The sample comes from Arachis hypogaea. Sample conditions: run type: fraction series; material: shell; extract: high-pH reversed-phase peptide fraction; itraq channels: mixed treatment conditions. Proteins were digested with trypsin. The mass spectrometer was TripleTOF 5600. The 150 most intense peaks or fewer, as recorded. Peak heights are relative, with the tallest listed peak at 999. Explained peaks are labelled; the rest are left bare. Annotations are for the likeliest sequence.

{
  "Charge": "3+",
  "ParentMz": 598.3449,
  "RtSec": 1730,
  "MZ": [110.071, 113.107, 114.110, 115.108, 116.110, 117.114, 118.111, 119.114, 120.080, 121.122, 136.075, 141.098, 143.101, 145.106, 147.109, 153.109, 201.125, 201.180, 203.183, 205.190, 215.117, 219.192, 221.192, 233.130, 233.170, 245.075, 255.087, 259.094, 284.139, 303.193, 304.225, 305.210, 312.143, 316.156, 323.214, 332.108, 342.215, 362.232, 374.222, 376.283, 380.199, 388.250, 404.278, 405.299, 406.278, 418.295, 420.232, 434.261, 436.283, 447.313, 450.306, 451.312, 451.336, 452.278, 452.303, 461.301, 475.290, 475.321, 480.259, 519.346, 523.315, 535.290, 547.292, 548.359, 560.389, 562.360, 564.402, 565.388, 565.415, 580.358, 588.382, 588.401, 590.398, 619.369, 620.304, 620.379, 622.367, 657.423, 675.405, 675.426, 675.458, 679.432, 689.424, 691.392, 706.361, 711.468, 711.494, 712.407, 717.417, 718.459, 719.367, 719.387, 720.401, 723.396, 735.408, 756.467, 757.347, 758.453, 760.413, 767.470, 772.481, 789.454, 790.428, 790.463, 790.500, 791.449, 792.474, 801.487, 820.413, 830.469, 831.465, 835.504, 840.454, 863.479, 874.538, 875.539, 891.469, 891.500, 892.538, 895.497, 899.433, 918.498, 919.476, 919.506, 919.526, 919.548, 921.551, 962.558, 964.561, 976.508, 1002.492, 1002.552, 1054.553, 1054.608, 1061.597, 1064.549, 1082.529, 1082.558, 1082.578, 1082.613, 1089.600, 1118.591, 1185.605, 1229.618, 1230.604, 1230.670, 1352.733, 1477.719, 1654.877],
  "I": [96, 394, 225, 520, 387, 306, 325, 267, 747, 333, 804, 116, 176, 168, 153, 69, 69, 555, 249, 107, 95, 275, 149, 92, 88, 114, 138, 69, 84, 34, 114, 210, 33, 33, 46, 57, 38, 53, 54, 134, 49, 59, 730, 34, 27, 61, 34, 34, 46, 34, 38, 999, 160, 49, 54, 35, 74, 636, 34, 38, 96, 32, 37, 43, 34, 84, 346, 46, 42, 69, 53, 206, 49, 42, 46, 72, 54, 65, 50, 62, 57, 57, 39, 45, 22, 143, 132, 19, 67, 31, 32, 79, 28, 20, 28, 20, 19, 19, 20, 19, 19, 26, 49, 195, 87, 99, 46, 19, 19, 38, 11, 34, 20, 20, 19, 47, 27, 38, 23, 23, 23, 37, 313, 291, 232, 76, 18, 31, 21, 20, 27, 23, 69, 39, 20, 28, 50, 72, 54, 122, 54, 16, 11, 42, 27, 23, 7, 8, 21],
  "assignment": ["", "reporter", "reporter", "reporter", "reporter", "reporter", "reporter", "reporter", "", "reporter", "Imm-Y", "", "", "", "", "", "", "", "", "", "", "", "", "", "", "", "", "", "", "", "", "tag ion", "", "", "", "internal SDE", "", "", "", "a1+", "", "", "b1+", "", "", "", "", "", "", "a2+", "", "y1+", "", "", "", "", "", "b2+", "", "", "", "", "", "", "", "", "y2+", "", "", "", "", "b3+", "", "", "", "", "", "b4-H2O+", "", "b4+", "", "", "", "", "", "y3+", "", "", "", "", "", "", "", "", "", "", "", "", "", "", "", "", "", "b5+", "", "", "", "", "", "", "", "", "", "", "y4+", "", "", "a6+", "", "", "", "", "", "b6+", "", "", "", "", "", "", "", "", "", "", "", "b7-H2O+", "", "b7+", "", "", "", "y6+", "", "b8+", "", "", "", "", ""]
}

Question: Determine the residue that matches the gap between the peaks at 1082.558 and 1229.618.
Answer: The step is 147.060; phenylalanine (F) has residue mass 147.068 and matches it.

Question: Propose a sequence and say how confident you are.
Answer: [iTRAQ8plex]-VALSDEYFIK[iTRAQ8plex]
ID confidence: almost certain, 99%

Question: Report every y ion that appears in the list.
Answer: y1, y2, y3, y4 and y6.

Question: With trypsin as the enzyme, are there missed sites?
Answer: No.

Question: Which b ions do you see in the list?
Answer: b1, b2, b3, b4, b5, b6, b7 and b8.

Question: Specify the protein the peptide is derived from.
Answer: Citrate synthase (Ahy_A07g031372, A0A445C3L9), residues 445 to 454; it is shared, with other genes numbering 1.